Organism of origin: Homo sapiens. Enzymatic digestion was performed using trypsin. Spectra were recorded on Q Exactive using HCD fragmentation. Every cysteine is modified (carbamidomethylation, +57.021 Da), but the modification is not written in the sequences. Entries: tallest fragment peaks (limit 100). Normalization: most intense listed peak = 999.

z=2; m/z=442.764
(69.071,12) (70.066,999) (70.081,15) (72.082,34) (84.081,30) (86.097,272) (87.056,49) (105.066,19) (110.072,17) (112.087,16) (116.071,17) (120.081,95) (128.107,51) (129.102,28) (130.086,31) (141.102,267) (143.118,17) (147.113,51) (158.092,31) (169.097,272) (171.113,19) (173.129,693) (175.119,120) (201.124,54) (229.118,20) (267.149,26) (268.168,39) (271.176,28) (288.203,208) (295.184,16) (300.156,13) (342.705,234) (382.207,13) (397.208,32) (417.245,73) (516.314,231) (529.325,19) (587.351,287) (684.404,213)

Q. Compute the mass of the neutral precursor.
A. Taking the proton mass 1.00728 off the m/z and then multiplying by 2 gives 883.513 Da.

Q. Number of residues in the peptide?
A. Peptide length = 8 residues.

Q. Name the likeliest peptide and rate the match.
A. SIPAVELR (firm)

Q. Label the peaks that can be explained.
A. Imm-P 70.066; a2 173.129; y5 587.351; Imm-L/I 86.097; int. PA 169.097; int. PA-CO 141.102; y6^2 342.705; y4 516.314; y6 684.404; y2 288.203; y1 175.119; y3 417.245; b2 201.124; Imm-V 72.082; int. PAVE 397.208; y1-NH3 158.092; y2-NH3 271.176; int. VE 229.118; int. AV 171.113; int. AV-CO 143.118; Imm-R-NH3 112.087; int. AVE 300.156